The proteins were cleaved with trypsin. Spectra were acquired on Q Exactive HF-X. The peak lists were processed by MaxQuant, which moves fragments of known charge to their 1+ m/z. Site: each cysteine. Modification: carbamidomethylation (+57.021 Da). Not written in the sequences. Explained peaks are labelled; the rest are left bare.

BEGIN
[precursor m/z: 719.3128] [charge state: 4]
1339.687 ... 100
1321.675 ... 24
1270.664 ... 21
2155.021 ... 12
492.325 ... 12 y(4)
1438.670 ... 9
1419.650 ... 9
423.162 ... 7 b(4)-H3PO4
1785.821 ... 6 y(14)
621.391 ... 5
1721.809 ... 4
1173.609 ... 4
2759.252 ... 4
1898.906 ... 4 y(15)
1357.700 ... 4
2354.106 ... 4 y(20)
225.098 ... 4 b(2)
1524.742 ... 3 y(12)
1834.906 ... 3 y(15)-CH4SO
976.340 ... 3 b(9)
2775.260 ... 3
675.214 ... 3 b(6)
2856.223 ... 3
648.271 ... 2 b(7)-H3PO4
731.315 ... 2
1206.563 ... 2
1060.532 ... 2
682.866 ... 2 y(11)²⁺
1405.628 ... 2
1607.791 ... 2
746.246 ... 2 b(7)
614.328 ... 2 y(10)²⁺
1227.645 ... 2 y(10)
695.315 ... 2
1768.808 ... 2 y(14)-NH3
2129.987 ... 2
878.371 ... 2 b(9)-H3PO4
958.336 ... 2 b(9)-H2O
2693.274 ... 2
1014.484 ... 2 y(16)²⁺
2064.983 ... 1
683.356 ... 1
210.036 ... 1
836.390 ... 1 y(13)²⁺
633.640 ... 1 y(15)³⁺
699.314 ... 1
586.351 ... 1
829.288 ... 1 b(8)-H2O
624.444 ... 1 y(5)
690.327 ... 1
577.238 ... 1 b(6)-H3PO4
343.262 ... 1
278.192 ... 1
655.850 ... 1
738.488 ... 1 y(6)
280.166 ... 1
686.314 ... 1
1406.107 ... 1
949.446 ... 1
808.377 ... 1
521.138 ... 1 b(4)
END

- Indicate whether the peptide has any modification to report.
  Yes, the following: phosphorylation on S4, oxidation on M12, a SILAC label on K20 and a heavy SILAC label on R24.

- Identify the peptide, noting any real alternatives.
  HSES[Phospho]PGATELNM[Oxidation]CHSNCQNK[Label:2H(4)]PTLR[Label:13C(6)]
Probability correct: 95%

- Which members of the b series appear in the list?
  b2, b4, b6, b7 and b9.

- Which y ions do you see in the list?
  y4, y5, y6, y10, y11, y12, y13, y14, y15, y16 and y20.